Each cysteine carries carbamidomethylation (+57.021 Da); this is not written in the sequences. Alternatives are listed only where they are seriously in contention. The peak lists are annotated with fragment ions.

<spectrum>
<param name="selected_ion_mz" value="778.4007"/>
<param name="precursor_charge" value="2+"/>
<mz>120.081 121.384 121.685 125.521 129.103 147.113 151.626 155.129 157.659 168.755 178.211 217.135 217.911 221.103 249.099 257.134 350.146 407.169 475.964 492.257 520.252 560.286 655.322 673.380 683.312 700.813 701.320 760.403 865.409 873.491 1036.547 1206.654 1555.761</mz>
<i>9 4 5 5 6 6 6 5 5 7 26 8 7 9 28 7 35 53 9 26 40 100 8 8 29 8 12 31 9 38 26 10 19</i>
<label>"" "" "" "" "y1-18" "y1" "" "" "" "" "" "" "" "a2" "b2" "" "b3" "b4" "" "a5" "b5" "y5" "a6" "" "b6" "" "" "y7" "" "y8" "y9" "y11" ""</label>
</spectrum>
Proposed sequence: [-17.0265]-QHTGLYLSLPGCVK
Posterior probability: 99%
Mods: cyclisation to pyroglutamate on the N-terminus
Elemental formula: C70H110N18O20S
Theoretical neutral mass: 1554.7864 Da
Share of listed intensity explained: 74%
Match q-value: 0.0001
Protein match: Endoplasmic reticulum resident protein 29 (LOC113493769, A0A7E5VHB1)
Taxon: Trichoplusia ni
Order not fixed by the main ion series: Q1-H2, S8-L9, P10-V13

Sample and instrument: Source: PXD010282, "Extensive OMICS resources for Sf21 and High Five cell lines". Species in the dataset: Spodoptera frugiperda and Trichoplusia ni. The sample: strain: High Five; material: cells; extract: tryptic peptides, high pH reversed-phase prefractionated; method: MaxQuant Andromeda peak list, HCD FTMS. Cleaved with trypsin. Peaks come from MaxQuant's processed lists, in which most multiply charged fragments are given as 1+.